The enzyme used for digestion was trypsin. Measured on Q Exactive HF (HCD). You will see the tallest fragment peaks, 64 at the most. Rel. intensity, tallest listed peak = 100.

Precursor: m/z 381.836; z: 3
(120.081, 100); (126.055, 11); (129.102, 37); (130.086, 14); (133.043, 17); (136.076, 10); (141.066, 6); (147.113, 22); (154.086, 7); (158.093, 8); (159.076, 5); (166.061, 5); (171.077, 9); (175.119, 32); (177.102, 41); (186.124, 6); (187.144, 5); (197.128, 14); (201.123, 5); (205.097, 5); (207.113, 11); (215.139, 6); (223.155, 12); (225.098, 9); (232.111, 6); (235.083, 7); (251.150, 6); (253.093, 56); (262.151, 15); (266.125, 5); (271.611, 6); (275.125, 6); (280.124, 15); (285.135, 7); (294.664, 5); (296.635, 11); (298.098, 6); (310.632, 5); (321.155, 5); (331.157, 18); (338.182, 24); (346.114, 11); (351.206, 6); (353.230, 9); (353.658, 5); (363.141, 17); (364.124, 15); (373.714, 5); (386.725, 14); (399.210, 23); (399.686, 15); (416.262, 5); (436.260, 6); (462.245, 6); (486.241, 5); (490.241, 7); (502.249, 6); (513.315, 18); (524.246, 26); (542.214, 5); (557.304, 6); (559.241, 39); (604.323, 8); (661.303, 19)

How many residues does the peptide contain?
9 residues long.

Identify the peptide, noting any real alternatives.
(-17.03)-QSFHHGEYR
Chance of being right: 0.99

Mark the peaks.
175.119,y1
338.182,y2
524.246,y4
661.303,y5
331.157,y5++
399.686,y6++
310.632,b5++
158.093,y1-NH3
321.155,y2-NH3
171.077,a2
120.081,immonium F
136.076,immonium Y

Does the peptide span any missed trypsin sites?
None were missed.

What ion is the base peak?
It is immonium F at m/z 120.081: the immonium ion of phenylalanine.